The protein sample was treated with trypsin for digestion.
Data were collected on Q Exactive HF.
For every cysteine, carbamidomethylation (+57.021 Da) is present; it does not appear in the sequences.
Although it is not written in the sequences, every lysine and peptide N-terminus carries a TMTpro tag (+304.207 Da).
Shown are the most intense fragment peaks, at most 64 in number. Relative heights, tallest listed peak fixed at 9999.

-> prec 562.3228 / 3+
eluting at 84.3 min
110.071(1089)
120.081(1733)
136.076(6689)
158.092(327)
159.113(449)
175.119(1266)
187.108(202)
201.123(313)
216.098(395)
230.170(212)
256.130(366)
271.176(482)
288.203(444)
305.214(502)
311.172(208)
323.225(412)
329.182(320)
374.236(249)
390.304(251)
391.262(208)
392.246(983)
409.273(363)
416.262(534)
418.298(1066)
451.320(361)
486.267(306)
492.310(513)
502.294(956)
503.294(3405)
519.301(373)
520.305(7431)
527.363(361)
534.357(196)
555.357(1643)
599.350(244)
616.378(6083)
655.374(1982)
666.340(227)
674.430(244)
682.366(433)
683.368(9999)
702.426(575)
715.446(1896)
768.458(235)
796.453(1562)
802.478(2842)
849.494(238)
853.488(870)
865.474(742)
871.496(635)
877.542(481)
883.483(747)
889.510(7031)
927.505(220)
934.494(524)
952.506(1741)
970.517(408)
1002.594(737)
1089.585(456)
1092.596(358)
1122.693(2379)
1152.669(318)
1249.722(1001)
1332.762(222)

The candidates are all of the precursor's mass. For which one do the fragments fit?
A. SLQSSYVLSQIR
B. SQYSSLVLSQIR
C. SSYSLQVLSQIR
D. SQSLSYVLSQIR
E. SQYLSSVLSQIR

Option E. Matched b and y ions by option: 8 for A, 11 for B, 8 for C, 9 for D and 15 for E.

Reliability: firm
Peak identities:
- 136.08: imm(Y)
- 158.09: y1-NH3
- 159.11: int(SV-CO)
- 175.12: y1
- 187.11: int(SV)
- 201.12: int(LS)
- 216.10: int(SQ)
- 271.18: y2-NH3
- 288.20: y2
- 305.21: cleaved tag
- 311.17: int(LSQ-H2O)
- 329.18: int(LSQ)
- 392.25: b1
- 416.26: y3
- 486.27: y4-NH3
- 492.31: a2
- 502.29: b2-H2O
- 503.29: y4
- 520.31: b2
- 599.35: y5-NH3
- 616.38: y5
- 655.37: a3
- 666.34: b3-NH3
- 683.37: b3
- 715.45: y6
- 768.46: a4
- 796.45: b4
- 802.48: y7
- 865.47: b5-H2O
- 871.50: y8-H2O
- 883.48: b5
- 889.51: y8
- 952.51: b6-H2O
- 970.52: b6
- 1002.59: y9